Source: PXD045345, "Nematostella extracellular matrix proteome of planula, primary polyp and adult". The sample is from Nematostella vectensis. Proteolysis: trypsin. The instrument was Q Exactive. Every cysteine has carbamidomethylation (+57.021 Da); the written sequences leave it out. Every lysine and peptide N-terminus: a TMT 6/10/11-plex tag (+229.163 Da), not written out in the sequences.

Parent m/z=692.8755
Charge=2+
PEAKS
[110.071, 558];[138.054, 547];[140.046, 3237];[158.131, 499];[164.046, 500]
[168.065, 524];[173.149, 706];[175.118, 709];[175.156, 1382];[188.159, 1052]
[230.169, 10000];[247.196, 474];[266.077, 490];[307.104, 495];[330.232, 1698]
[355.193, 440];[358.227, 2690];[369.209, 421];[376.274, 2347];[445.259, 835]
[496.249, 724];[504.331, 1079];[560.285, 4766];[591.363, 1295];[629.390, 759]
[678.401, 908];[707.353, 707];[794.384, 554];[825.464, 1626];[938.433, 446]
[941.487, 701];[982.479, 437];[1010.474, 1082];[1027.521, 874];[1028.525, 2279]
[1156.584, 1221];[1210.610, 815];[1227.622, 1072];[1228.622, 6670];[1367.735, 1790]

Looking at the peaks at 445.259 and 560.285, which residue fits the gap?
For a gap of 115.026, the match is aspartate (D), with residue mass 115.027.

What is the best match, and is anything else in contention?
QSDFSSGAK - confident, 99%

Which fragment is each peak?
tag ion = 230.17, b3 = 560.29, b1 = 358.23, y1 = 376.27, a1 = 330.23, y6 = 825.46, y4 = 591.36, y3 = 504.33, y5 = 678.40, y8 = 1027.52, b2 = 445.26, b4 = 707.35, b5 = 794.38, b7 = 938.43

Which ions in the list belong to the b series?
b1, b2, b3, b4, b5 and b7.

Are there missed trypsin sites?
Zero.

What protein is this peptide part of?
CUB domain-containing protein (NEMVEDRAFT_v1g35437, A7S3E4), residues 218 to 226.

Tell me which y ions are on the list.
y1, y3, y4, y5, y6 and y8.